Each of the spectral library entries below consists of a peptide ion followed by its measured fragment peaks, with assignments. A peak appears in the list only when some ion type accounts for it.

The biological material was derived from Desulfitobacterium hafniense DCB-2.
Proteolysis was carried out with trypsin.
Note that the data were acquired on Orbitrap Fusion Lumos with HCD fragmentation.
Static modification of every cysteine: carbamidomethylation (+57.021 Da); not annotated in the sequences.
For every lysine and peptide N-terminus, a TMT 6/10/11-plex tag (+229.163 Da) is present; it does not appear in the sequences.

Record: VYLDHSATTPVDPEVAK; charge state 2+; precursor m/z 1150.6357
110.072 (11) Imm-H / 225.099 (8) HS internal / 227.103 (7) PE internal / 230.171 (68) cleaved tag /
253.094 (5) DH internal / 301.245 (23) a(1) / 312.157 (16) PVD internal / 322.115 (4) DHS-H2O internal /
326.173 (8) PEV internal / 329.240 (45) b(1) / 340.126 (3) DHS internal / 342.131 (4) DPE internal /
376.278 (32) y(1) / 397.209 (3) PEVA internal / 413.205 (3) TPVD internal / 447.315 (34) y(2) /
464.310 (9) a(2) / 492.305 (38) b(2) / 546.384 (18) y(3) / 549.797 (4) b(8)-H2O^2 /
577.395 (4) a(3) / 600.319 (5) b(9)-H2O^2 / 605.390 (19) b(3) / 720.416 (95) b(4) /
754.471 (3) y(5)-H2O / 772.480 (100) y(5) / 829.481 (9) a(5) / 857.475 (23) b(5) /
887.507 (8) y(6) / 916.512 (5) a(6) / 926.498 (6) b(6)-H2O / 944.508 (23) b(6) /
987.550 (7) a(7) / 997.535 (4) b(7)-H2O / 1015.547 (11) b(7) / 1083.628 (24) y(8) /
1098.583 (10) b(8)-H2O / 1116.594 (7) b(8) / 1199.631 (6) b(9)-H2O / 1510.776 (5) b(12)-H2O /
1528.785 (8) b(12)
Confidence: very strong, 99%